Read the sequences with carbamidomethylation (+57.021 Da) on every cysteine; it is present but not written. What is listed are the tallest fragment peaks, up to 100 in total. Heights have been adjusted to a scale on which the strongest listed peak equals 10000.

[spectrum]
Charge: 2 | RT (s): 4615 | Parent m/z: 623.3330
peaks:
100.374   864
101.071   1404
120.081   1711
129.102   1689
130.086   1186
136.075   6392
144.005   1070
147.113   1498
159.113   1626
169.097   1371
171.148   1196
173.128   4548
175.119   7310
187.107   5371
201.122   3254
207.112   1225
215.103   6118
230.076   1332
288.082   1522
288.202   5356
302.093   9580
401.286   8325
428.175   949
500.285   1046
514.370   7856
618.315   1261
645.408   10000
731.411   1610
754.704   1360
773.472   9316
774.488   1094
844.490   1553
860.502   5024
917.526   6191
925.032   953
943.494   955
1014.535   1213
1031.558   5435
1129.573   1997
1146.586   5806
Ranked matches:
1. VDNGSQMLLLR (99%)
Mods: none | Chemical formula: C52H92N16O17S | Monoisotopic mass: 1244.6547 Da | Explained intensity: 64% | Cleavages seen: 10 of 10 | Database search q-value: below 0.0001 | Protein match: Uncharacterized protein (BSQ49_09990, A0A3S6QRX2) | Residues: 103-113 | Organism: Liquorilactobacillus hordei | Observed mass: 1244.651 Da | Residues the ladder does not order: none
Peaks accounted for: 175.119 (y1 +R) | 288.202 (y2 +L) | 401.286 (y3 +L) | 514.370 (y4 +L) | 645.408 (y5 +M) | 773.472 (y6 +Q) | 860.502 (y7 +S) | 917.526 (y8 +G) | 1031.558 (y9 +N) | 1146.586 (y10 +D) | 215.103 (b2 +VD) | 1014.535 (y9-NH3) | 1129.573 (y10-NH3) | 187.107 (a2) | 230.076 (int DN) | 101.071 (imm Q)

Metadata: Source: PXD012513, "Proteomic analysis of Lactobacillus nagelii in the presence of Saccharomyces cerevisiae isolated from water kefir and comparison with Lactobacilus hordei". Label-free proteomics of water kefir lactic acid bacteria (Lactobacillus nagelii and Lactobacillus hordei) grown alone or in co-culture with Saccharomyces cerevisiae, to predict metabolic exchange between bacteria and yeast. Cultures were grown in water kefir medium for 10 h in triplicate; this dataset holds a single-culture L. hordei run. Sample conditions: organism: Liquorilactobacillus hordei; strain: TMW 1.1822; material: whole culture cells; treatment: none (single culture); time: 10 hour; medium: water kefir medium. The digestion used trypsin. The measurements used Q Exactive HF as the mass spectrometer and HCD for fragmentation.